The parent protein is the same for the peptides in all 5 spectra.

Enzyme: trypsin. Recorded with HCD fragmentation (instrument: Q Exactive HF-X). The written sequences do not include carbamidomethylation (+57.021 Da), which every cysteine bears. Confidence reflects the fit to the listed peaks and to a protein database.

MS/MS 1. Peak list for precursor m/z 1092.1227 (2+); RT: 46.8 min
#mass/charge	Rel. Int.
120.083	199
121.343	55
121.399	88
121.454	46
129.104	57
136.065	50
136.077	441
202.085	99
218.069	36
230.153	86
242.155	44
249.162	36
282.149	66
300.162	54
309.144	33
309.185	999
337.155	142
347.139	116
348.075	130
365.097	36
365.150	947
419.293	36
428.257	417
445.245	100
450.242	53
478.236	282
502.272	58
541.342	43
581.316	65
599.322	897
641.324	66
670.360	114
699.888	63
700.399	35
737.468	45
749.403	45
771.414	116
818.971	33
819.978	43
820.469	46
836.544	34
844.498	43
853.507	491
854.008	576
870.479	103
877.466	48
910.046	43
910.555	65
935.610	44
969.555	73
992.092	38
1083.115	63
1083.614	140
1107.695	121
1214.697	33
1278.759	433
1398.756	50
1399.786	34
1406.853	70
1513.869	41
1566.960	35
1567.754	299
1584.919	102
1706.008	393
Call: NSYIPTTKPIVVVTAPGPGSGK (99%)
Annotated peaks: 129.10 = y1-H2O, 136.08 = imm Y, 202.09 = b2, 230.15 = internal TK, 282.15 = internal PTT-H2O, 300.16 = internal PTT, 337.16 = a3, 347.14 = b3-H2O, 365.15 = b3, 428.26 = internal PTTK, 445.25 = y5, 450.24 = a4, 478.24 = b4, 502.27 = y6, 581.32 = y7-H2O, 599.32 = y7, 670.36 = y8, 771.41 = y9, 844.50 = y18-H2O++, 853.51 = y18++, 854.01 = y18++ iso1, 870.48 = y10, 910.05 = y19++, 910.56 = y19++ iso1, 969.56 = y11, 1083.12 = precursor-H2O++, 1083.61 = precursor-NH3++, 1214.70 = b11, 1278.76 = y14, 1406.85 = y15, 1513.87 = b14, 1584.92 = b15, 1706.01 = y18

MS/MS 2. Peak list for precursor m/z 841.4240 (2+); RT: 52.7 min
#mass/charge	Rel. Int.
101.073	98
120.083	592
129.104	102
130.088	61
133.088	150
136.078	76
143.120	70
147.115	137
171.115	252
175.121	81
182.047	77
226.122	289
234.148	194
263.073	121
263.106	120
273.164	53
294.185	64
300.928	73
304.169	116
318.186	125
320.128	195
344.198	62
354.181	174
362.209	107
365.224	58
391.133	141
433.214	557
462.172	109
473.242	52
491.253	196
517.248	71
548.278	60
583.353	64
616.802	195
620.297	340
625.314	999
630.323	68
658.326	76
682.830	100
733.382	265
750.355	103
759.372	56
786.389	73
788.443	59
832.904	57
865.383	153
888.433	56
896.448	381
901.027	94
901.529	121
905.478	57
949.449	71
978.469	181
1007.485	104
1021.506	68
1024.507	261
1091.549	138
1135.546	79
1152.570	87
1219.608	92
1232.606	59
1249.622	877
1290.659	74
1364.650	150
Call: IGFDPQQYIEEQSK (90%)
Annotated peaks: 101.07 = imm Q, 120.08 = imm F, 129.10 = y1-H2O, 130.09 = y1-NH3, 136.08 = imm Y, 143.12 = a2, 147.12 = y1, 171.12 = b2, 226.12 = internal PQ, 234.15 = y2, 263.11 = internal FD, 318.19 = b3, 320.13 = internal GFD, 344.20 = y3-H2O, 354.18 = internal PQQ, 362.21 = y3, 433.21 = b4, 473.24 = y4-H2O, 491.25 = y4, 517.25 = internal PQQY, 616.80 = y10-NH3++, 620.30 = y5, 625.31 = y10++, 658.33 = b6, 682.83 = y11++, 733.38 = y6, 759.37 = internal PQQYIE, 786.39 = b7, 832.90 = precursor-NH3++, 896.45 = y7, 949.45 = b8, 1007.49 = y8-NH3, 1024.51 = y8, 1135.55 = y9-NH3, 1152.57 = y9, 1232.61 = y10-NH3, 1249.62 = y10, 1364.65 = y11

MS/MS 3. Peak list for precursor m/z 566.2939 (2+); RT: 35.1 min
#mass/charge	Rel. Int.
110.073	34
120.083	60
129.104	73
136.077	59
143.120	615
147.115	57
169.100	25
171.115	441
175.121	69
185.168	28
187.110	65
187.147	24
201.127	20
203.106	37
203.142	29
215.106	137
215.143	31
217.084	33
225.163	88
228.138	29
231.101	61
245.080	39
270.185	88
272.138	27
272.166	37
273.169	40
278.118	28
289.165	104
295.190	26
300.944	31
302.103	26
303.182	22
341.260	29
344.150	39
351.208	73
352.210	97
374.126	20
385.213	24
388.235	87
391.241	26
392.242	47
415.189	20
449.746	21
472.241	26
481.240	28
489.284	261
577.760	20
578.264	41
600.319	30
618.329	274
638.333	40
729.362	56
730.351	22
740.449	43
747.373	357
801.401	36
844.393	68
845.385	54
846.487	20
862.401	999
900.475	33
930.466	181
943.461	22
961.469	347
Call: GLVDEETVNR (99%)
Annotated peaks: 143.12 = a2, 171.12 = b2, 175.12 = y1, 187.11 = internal VD-CO, 201.13 = internal TV, 203.11 = internal ET-CO, 215.11 = internal VD, 217.08 = internal DE-CO, 231.10 = internal ET, 245.08 = internal DE, 270.19 = b3, 272.14 = y2-NH3, 289.17 = y2, 344.15 = internal VDE, 374.13 = internal DEE, 385.21 = b4, 388.24 = y3, 481.24 = y8++, 489.28 = y4, 600.32 = y5-H2O, 618.33 = y5, 729.36 = y6-H2O, 730.35 = y6-NH3, 747.37 = y6, 844.39 = y7-H2O, 862.40 = y7, 943.46 = y8-H2O, 961.47 = y8

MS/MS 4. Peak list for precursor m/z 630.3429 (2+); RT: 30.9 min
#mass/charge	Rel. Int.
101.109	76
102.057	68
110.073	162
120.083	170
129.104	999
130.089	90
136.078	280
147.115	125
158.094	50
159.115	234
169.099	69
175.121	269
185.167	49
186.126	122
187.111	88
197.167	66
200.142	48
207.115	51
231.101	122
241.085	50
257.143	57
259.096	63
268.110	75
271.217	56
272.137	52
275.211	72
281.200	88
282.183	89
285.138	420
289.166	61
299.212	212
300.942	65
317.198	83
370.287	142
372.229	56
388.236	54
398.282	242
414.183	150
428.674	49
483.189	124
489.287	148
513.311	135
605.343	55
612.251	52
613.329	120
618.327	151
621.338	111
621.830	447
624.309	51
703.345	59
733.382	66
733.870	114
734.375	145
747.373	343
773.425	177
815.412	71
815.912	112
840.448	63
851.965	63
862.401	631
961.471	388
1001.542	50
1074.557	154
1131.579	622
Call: KGLVDEETVNR (99%)
Annotated peaks: 101.11 = a1, 102.06 = imm E, 158.09 = y1-NH3, 169.10 = b2-NH3, 175.12 = y1, 186.13 = b2, 231.10 = internal ET, 241.09 = internal EE-H2O, 259.10 = internal EE, 271.22 = a3, 272.14 = y2-NH3, 281.20 = b3-H2O, 282.18 = b3-NH3, 289.17 = y2, 299.21 = b3, 370.29 = a4, 388.24 = y3, 398.28 = b4, 489.29 = y4, 513.31 = b5, 618.33 = y5, 621.34 = precursor-H2O++, 621.83 = precursor-NH3++, 747.37 = y6, 862.40 = y7, 961.47 = y8, 1074.56 = y9, 1131.58 = y10

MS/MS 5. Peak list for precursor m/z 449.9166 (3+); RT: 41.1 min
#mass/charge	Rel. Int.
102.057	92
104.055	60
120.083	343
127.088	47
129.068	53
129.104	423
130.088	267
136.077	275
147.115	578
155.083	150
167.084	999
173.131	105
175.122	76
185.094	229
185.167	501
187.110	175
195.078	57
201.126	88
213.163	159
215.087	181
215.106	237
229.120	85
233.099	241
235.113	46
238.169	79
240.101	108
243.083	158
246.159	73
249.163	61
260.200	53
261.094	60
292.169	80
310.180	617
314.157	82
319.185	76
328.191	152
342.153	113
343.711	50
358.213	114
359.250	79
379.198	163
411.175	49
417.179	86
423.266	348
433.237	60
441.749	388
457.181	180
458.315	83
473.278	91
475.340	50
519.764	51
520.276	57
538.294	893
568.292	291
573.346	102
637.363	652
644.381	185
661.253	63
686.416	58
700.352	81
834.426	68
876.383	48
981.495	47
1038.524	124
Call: VLPGFDEDSKIK (99%)
Annotated peaks: 102.06 = imm E, 120.08 = imm F, 129.10 = y1-H2O, 130.09 = y1-NH3, 147.12 = y1, 185.17 = a2, 213.16 = b2, 238.17 = y4++, 260.20 = y2, 379.20 = y10+++, 417.18 = internal PGFD, 519.76 = y9++, 568.29 = y10++, 661.25 = internal PGFDED, 834.43 = y7, 981.50 = y8, 1038.52 = y9

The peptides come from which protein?
DUF1846 domain-containing protein (RAK27_14905, A0AAW9JT05, Carnobacterium maltaromaticum).

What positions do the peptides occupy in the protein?
IGFDPQQYIEEQSK (4-17), VLPGFDEDSKIK (46-57), NSYIPTTKPIVVVTAPGPGSGK (161-182), KGLVDEETVNR (317-327), GLVDEETVNR (318-327).

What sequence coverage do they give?
59 of 502 residues covered (12%).